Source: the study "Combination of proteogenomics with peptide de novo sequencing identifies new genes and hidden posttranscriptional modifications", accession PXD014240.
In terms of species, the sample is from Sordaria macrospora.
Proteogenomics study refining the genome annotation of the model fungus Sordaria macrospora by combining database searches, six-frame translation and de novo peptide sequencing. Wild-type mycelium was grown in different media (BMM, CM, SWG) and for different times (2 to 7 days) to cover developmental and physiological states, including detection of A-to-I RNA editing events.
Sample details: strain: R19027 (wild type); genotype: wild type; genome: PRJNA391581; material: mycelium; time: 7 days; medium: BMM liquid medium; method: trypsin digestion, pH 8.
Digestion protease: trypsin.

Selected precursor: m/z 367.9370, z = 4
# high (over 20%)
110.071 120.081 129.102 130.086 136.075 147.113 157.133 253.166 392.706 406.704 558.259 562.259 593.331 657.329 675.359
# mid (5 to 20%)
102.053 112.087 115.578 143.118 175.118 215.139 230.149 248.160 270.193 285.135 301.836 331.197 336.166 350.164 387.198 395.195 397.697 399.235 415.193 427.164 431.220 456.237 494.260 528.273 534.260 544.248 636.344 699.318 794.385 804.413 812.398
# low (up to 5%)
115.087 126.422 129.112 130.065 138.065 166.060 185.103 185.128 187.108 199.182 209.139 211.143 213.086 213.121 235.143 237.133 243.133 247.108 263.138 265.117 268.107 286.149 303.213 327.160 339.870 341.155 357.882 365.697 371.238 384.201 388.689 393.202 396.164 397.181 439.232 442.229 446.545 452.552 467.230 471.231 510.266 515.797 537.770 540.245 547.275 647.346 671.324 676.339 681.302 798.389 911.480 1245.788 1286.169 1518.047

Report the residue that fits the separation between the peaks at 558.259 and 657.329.
Difference 99.070, in line with valine (V) (residue mass 99.068).

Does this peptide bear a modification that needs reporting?
Yes, the peptide bears oxidation on M9.

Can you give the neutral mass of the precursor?
1467.719 Da, where the mass equals 4 times (m/z − 1.00728).

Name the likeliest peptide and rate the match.
LREEFHVYM[Oxidation]TK (near certain, 99%)

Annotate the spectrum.
imm(E) = 102.05 | imm(H) = 110.07 | imm(R-NH3) = 112.09 | y2-H2O(2+) = 115.58 | imm(F) = 120.08 | y1-H2O = 129.10 | imm(R) = 129.11 | y1-NH3 = 130.09 | imm(Y) = 136.08 | y1 = 147.11 | int(HV-CO) = 209.14 | y2-H2O = 230.15 | int(VY-CO) = 235.14 | int(HV) = 237.13 | y2 = 248.16 | b2-NH3 = 253.17 | int(VY) = 263.14 | b2 = 270.19 | int(FH) = 285.14 | int(RE) = 286.15 | y3-CH4SO = 331.20 | y6-CH4SO(2+) = 365.70 | a3 = 371.24 | int(FHV) = 384.20 | y6-H2O(2+) = 388.69 | y3 = 395.20 | int(REE-H2O) = 397.18 | y6(2+) = 397.70 | b3 = 399.24 | b6(2+) = 406.70 | int(REE) = 415.19 | y7-CH4SO(2+) = 439.23 | y10(3+) = 452.55 | b7(2+) = 456.24 | y7(2+) = 471.23 | y4-CH4SO = 494.26 | b4-H2O = 510.27 | b4 = 528.27 | b8(2+) = 537.77 | y4-H2O = 540.25 | y4 = 558.26 | int(REEF) = 562.26 | y5-CH4SO = 593.33 | y5 = 657.33 | y6 = 794.39 | b6 = 812.40 | b7 = 911.48

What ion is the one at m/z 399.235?
m/z 399.235 corresponds to b3, i.e. the first 3 residues (LRE), charge 1+.

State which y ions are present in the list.
y1, y2, y3, y4, y5, y6, y7 and y10.

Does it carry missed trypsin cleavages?
1 altogether: after R2.